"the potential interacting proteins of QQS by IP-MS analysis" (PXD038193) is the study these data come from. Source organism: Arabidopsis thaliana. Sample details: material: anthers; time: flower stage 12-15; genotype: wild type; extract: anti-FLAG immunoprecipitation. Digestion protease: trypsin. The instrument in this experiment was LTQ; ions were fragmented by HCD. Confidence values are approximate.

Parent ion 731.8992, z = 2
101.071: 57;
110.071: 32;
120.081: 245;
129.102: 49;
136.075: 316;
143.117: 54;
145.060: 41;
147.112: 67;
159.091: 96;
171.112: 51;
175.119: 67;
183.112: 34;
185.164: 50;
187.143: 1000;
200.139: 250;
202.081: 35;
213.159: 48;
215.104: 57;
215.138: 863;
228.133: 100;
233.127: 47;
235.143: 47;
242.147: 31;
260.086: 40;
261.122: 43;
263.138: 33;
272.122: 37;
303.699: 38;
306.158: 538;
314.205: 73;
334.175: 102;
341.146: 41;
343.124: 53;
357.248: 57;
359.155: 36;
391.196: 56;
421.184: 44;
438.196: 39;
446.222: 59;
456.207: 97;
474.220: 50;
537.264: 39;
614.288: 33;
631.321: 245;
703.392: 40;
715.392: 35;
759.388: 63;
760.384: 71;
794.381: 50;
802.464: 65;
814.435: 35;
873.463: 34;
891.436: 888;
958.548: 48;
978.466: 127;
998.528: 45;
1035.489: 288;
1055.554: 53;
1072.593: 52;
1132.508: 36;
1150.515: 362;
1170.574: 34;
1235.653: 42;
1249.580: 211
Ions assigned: 147.112 [y1]; 703.392 [y6]; 802.464 [y7]; 958.548 [y9]; 1072.593 [y10]; 1235.653 [y11]; 228.133 [b2]; 391.196 [b3]; 760.384 [b7]; 129.102 [y1-H2O]; 1055.554 [y10-NH3]; 200.139 [a2]; 101.071 [Imm-Q]; 136.075 [Imm-Y]
Assignment: NLYNGVVELQSVK - good, 90%
Modified residues: none
Calculated mass: 1461.7827 Da
Mass error: +0.8 ppm
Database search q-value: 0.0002
Neutral mass: 1461.784 Da